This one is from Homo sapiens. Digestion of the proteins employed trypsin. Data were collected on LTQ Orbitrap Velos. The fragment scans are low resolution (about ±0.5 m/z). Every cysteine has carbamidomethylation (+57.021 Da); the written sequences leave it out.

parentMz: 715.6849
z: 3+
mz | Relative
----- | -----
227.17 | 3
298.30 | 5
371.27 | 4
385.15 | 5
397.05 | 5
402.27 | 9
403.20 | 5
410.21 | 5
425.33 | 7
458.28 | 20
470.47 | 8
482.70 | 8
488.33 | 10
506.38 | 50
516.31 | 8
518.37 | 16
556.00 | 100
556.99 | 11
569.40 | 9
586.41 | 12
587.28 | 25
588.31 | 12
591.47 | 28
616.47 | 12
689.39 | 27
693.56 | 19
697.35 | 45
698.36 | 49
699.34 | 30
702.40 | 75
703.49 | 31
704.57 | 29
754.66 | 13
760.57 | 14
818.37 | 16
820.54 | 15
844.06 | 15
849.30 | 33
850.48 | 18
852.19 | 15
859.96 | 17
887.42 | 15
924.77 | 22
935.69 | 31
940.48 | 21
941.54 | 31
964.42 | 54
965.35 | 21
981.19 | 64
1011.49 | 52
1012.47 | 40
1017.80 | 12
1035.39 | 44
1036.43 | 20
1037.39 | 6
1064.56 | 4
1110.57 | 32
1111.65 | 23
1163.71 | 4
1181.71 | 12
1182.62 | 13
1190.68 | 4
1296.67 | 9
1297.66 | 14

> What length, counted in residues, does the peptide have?
Length: 18 residues.

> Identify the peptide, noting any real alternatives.
ILLDQVEEAVADFDECIR(+10.01) (almost certain)

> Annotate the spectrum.
y2 298.30
y3 458.28
y4 587.28
y5 702.40
y6 849.30
y6^2 425.33
y7 964.42
y7^2 482.70
y8 1035.39
y8^2 518.37
b2 227.17
b8 940.48
b9 1011.49
b9^2 506.38
b10 1110.57
b10^2 556.00
b11 1181.71
b11^2 591.47
b12 1296.67
b16^2 924.77
b17^2 981.19
b11-H2O 1163.71
y4 13C 588.31
y5 13C 703.49
y6 13C 850.48
y7 13C 965.35
b9 13C 1012.47
y8 13C 1036.43
b10 13C 1111.65

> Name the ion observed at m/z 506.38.
The ion observed at m/z 506.38 is b9^2. It represents the first 9 residues (ILLDQVEEA), charge 2+.